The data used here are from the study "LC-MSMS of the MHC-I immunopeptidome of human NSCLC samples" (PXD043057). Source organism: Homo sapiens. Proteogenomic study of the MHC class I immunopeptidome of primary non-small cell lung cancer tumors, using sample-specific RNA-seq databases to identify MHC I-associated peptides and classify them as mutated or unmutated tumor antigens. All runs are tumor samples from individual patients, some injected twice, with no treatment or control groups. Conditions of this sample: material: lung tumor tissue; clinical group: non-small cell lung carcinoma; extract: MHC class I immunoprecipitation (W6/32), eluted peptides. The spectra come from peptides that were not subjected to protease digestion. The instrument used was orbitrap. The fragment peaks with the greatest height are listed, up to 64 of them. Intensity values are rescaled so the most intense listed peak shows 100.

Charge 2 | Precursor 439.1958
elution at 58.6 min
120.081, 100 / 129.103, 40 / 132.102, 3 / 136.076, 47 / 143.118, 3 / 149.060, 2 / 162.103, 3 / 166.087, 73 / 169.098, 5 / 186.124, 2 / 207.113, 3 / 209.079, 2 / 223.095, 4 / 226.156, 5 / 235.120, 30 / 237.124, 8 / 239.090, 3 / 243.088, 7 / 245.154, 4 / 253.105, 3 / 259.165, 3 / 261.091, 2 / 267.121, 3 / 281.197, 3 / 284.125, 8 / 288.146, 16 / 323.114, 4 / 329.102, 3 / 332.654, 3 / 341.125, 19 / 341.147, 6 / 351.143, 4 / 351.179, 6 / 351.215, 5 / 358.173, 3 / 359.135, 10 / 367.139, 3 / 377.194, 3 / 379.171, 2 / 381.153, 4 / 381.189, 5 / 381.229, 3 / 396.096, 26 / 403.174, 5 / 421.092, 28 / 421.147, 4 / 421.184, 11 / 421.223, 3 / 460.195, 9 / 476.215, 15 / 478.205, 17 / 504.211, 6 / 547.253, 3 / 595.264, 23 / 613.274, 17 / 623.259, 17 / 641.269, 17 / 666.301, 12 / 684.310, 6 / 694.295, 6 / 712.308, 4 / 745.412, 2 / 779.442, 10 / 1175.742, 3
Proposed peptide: HPADGYAF
Certainty: high, 99%
Modified residues: none; Elemental formula: C41H52N10O12; Theoretical neutral mass: 876.3766 Da; Error: +0.5 ppm; Cleavages seen: 5 of 7; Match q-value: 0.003; From protein: Epidermal growth factor receptor kinase substrate 8 (EPS8, Q12929); Residues: 486-493
Identified fragments:
imm F	120.081
y1	166.087
imm Y	136.076
b2	235.120
a6	613.274
b6	641.269
b5	478.205
b6-H2O	623.259
b3-H2O	288.146
b4	421.184
b5-H2O	460.195
y2	237.124
PAD internal	284.125
PADG internal	341.147
a7	684.310
b7-H2O	694.295
PADGY internal	504.211
b4-H2O	403.174
PA internal	169.098
b7	712.308